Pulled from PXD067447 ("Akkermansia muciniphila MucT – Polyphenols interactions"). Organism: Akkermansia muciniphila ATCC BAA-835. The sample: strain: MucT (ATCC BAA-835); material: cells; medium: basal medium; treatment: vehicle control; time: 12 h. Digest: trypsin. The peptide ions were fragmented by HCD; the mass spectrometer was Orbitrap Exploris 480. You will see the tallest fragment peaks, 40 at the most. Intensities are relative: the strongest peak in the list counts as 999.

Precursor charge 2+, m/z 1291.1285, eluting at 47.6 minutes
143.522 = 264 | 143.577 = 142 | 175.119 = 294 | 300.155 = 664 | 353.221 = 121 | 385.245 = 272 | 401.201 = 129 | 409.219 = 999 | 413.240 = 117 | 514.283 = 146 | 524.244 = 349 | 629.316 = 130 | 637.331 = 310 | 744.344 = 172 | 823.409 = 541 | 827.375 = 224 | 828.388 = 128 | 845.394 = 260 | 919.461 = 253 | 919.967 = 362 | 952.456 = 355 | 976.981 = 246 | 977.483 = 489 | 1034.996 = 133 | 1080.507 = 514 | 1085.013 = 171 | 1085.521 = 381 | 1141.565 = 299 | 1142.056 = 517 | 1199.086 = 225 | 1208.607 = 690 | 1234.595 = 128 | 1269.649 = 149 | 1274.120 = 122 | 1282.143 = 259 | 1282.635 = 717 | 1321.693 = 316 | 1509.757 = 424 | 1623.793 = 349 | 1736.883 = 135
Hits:
1. IADITDDTLNGMIKQEWLDSFR (confidence 90%)
Molecular formula: C113H177N29O38S; Calculated monoisotopic mass: 2580.2530 Da; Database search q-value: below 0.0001; Source protein: Pyruvate flavodoxin/ferredoxin oxidoreductase domain protein (Amuc_0799, B2UQ98); Protein positions: 187-208; Species: Akkermansia muciniphila; Precursor neutral mass: 2580.242 Da; Order taken from the database: G11-M12, S20-F21
Fragment ions:
y3	409.219
parent-NH3²⁺	1282.635
y9	1208.607
b3	300.155
y6	823.409
y8	1080.507
y16²⁺+i	977.483
y12	1509.757
y18²⁺+i	1085.521
y15²⁺+i	919.967
y7	952.456
y4	524.244
y13	1623.793
y10	1321.693
y5	637.331
y19²⁺	1141.565
y1	175.119
a4	385.245
b8	845.394
parent-H2O²⁺	1282.143
y15²⁺	919.461
y16²⁺	976.981
y20²⁺	1199.086
b8-H2O	827.375
b7	744.344
y18²⁺	1085.013
b5	514.283
y14	1736.883
b6	629.316
internal ADIT	401.201
y21²⁺	1234.595
b4	413.240